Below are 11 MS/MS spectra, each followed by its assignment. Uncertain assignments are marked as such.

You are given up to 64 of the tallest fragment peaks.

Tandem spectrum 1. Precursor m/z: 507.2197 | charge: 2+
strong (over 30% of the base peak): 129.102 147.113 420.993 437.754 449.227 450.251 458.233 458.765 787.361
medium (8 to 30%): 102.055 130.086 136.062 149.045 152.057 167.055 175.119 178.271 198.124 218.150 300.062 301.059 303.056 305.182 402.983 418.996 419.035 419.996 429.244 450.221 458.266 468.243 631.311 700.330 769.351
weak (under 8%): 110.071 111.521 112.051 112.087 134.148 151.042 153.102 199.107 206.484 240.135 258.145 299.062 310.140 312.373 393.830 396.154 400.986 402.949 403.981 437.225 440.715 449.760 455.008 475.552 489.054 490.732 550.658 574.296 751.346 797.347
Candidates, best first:
- KSS(+79.97)YYSAK 85%
- KS(+79.97)SYYSAK 10%
The peaks do not settle the modification site.
Interpreted peaks, assuming the first: [(129.102, "y_1-H2O"), (130.086, "y_1-NH3"), (147.113, "y_1"), (198.124, "b_2-H2O"), (199.107, "b_2-NH3"), (218.150, "y_2"), (305.182, "y_3"), (458.233, "parent-H3PO4^2"), (468.243, "y_4"), (631.311, "y_5"), (700.330, "y_6-H3PO4"), (769.351, "b_7-H3PO4"), (787.361, "y_7-H3PO4")]

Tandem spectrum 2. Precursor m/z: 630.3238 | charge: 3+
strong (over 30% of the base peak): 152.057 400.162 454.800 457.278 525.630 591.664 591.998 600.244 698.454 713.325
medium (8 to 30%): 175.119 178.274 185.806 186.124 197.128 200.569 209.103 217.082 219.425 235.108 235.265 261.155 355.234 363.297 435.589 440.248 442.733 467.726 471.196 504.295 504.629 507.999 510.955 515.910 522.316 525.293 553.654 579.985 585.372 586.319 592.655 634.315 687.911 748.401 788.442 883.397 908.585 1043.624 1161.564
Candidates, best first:
- DFHAELST(+79.97)PLLKPVNK 60%
- DFHAELS(+79.97)TPLLKPVNK 40%
The peaks do not settle the modification site.
Interpreted peaks, assuming the first: [(235.108, "a_2"), (261.155, "y_2"), (400.162, "b_3"), (440.248, "y_4-NH3"), (454.800, "y_8^2"), (457.278, "y_4"), (471.196, "b_4"), (585.372, "y_5"), (600.244, "b_5"), (698.454, "y_6"), (713.325, "b_6"), (883.397, "b_8-H3PO4"), (908.585, "y_8")]

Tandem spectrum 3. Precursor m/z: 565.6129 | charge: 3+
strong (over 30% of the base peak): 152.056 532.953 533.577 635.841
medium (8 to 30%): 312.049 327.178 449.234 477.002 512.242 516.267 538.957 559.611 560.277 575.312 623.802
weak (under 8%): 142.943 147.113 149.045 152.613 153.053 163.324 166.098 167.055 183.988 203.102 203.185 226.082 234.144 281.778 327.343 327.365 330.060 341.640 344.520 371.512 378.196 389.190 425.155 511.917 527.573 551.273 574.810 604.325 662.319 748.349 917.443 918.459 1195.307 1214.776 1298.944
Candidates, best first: no peptide assigned

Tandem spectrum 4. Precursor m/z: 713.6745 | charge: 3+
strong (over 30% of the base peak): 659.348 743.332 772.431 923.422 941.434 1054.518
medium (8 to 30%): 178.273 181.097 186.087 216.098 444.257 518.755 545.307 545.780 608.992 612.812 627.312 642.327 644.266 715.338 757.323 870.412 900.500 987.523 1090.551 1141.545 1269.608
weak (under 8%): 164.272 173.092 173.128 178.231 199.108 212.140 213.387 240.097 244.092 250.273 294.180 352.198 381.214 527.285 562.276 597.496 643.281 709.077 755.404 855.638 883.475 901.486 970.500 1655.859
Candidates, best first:
- (+42.01)-SNDREVPTLSQLNTTVS(+79.97)R 85%
- (+42.01)-SNDREVPTLSQLNTT(+79.97)VSR 15%
The peaks do not settle the modification site.
Interpreted peaks, assuming the first: [(181.097, "int PT-H2O"), (199.108, "int PT"), (216.098, "a_2"), (244.092, "b_2"), (444.257, "y_4-H3PO4"), (518.755, "b_9-H2O^2"), (527.285, "int PTLSQ"), (545.307, "y_5-H3PO4"), (562.276, "b_10-H2O^2"), (643.281, "y_5"), (644.266, "b_5"), (659.348, "y_6-H3PO4"), (715.338, "a_6"), (743.332, "b_6"), (757.323, "y_6"), (772.431, "y_7-H3PO4"), (870.412, "y_7"), (900.500, "y_8-H3PO4"), (923.422, "b_8-H2O"), (941.434, "b_8"), (987.523, "y_9-H3PO4"), (1054.518, "b_9"), (1141.545, "b_10"), (1269.608, "b_11")]

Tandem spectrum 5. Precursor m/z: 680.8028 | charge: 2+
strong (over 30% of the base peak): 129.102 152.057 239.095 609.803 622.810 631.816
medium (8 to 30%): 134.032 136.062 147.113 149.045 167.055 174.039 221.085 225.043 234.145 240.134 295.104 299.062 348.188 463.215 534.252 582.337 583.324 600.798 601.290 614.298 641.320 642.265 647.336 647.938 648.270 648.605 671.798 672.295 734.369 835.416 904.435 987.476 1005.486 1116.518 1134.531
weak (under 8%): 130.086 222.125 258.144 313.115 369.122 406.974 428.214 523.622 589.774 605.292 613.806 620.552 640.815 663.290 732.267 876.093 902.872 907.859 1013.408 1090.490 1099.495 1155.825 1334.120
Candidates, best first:
- KETS(+79.97)TSLADNSK 85%
- KET(+79.97)STSLADNSK 10%
The peaks do not settle the modification site.
Interpreted peaks, assuming the first: [(129.102, "y_1-H2O"), (130.086, "y_1-NH3"), (147.113, "y_1"), (234.145, "y_2"), (240.134, "b_2-H2O"), (258.144, "b_2"), (348.188, "y_3"), (428.214, "b_4-H3PO4"), (463.215, "y_4"), (534.252, "y_5"), (631.816, "parent-H3PO4^2"), (647.336, "y_6"), (671.798, "parent-H2O^2"), (672.295, "parent-NH3^2"), (734.369, "y_7"), (835.416, "y_8"), (904.435, "y_9-H3PO4"), (1005.486, "y_10-H3PO4"), (1116.518, "b_11-H3PO4"), (1134.531, "y_11-H3PO4")]

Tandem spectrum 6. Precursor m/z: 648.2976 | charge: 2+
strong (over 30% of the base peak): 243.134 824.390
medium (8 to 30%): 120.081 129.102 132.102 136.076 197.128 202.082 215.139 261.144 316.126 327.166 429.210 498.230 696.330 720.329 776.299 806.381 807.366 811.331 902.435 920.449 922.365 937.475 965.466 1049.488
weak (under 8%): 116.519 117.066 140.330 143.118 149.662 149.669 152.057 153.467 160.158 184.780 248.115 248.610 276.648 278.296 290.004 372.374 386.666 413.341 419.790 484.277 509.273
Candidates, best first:
- NSNLS(+79.97)PTQIEL 99%
Interpreted peaks: [(132.102, "y_1"), (202.082, "b_2"), (243.134, "y_2-H2O"), (261.144, "y_2"), (316.126, "b_3"), (327.166, "int PTQ"), (429.210, "b_4"), (484.277, "y_4-H2O"), (498.230, "b_5-H3PO4"), (696.330, "b_7-H3PO4"), (776.299, "b_7-H2O"), (824.390, "b_8-H3PO4"), (922.365, "b_8"), (937.475, "b_9-H3PO4")]

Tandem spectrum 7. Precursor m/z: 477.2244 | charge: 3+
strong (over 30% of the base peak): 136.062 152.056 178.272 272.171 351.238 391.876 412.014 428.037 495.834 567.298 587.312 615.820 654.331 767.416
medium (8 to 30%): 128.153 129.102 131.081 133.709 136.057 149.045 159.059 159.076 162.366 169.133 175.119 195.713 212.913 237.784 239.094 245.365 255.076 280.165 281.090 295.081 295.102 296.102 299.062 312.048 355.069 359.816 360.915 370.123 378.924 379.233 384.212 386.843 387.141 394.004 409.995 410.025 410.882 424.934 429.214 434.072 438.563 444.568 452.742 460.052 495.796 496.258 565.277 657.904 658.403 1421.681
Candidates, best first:
- TGS(+79.97)LSHISSAHPR 95%
Interpreted peaks: [(131.081, "a_2"), (159.076, "b_2"), (175.119, "y_1"), (272.171, "y_2"), (384.212, "y_7^2"), (444.568, "parent-H3PO4^3"), (452.742, "y_8^2"), (496.258, "y_9^2"), (565.277, "b_6-H3PO4"), (567.298, "y_5"), (587.312, "y_11-H3PO4^2"), (615.820, "y_12-H3PO4^2"), (654.331, "y_6"), (767.416, "y_7")]

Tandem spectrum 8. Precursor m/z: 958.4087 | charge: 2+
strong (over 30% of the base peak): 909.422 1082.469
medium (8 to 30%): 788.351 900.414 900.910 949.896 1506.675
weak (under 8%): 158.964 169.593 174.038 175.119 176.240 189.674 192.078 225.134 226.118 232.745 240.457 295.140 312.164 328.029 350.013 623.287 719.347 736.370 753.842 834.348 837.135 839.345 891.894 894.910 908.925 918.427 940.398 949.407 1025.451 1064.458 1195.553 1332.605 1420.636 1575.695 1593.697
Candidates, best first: no confident match

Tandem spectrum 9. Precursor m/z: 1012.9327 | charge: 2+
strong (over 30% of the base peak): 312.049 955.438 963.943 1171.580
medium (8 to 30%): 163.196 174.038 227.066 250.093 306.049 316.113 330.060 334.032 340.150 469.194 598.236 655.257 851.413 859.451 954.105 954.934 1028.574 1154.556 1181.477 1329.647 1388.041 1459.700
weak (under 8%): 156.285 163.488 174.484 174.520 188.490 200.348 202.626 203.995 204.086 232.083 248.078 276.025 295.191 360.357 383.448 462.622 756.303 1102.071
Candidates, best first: unassigned

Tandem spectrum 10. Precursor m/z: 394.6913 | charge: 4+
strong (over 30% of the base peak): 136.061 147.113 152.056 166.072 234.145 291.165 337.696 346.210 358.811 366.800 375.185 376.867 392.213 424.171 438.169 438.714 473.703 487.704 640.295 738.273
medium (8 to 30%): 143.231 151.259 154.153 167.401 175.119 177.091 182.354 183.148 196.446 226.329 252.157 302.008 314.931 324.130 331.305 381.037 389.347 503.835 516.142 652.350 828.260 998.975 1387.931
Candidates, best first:
- RNS(+79.97)YHHVPLTGSK 80%
- RNSY(+79.97)HHVPLTGSK 15%
The peaks do not settle the modification site.
Interpreted peaks, assuming the first: [(147.113, "y_1"), (234.145, "y_2"), (291.165, "y_3"), (375.185, "y_4-NH3"), (392.213, "y_4"), (438.169, "b_6^2"), (438.714, "b_7-H3PO4^2"), (487.704, "b_7^2"), (640.295, "b_5-H3PO4"), (738.273, "b_5")]

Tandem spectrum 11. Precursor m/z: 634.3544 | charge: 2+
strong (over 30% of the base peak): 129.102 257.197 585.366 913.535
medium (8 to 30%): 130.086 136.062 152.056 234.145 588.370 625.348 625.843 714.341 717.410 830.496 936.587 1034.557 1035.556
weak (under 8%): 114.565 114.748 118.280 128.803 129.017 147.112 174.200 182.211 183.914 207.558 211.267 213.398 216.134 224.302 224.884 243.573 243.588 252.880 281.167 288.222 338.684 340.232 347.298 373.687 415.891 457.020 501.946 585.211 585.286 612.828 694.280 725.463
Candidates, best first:
- KKT(+79.97)IEQLLSK 99%
Interpreted peaks: [(129.102, "y_1-H2O"), (130.086, "y_1-NH3"), (147.112, "y_1"), (216.134, "y_2-H2O"), (234.145, "y_2"), (257.197, "b_2"), (340.232, "b_3-H3PO4"), (585.366, "parent-H3PO4^2"), (588.370, "y_5"), (625.348, "parent-H2O^2"), (625.843, "parent-NH3^2"), (717.410, "y_6"), (830.496, "y_7"), (913.535, "y_8-H3PO4"), (936.587, "b_8-H3PO4"), (1034.557, "b_8"), (1035.556, "b_8 isotope")]

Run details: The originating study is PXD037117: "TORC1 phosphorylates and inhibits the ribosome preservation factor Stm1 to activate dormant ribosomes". Species listed for the study: Saccharomyces cerevisiae and Homo sapiens. MS/MS acquired on Orbitrap Fusion Lumos.